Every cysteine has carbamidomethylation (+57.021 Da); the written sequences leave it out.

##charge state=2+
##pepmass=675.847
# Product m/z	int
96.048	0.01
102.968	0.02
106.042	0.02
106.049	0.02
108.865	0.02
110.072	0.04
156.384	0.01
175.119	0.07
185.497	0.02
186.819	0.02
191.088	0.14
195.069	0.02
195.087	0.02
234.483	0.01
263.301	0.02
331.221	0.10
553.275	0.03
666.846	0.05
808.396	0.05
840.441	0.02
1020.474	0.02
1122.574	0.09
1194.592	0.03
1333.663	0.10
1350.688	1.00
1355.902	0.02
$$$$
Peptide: VEQHGSAVPDRR
Confidence in the match: probable, 90%
PTMs: none
Elemental formula: C55H91N21O19
Backbone bonds with an ion: 4 of 11
Neutral mass: 1349.679 Da
Peak annotations: 110.072 imm(H), 175.119 y1, 331.221 y2, 553.275 y10-NH3^2, 666.846 precursor-H2O^2, 808.396 b8, 840.441 y8-NH3, 1020.474 b10, 1122.574 y10, 1350.688 precursor

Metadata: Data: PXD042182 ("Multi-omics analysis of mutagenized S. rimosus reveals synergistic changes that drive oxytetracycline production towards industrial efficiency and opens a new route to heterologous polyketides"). The sample comes from Streptomyces rimosus subsp. rimosus. Recorded for this sample: material: cells. Digested with trypsin. The experiment used Q Exactive HF as its mass spectrometer. Fragment peaks have been charge-reduced to 1+ wherever their charge could be determined.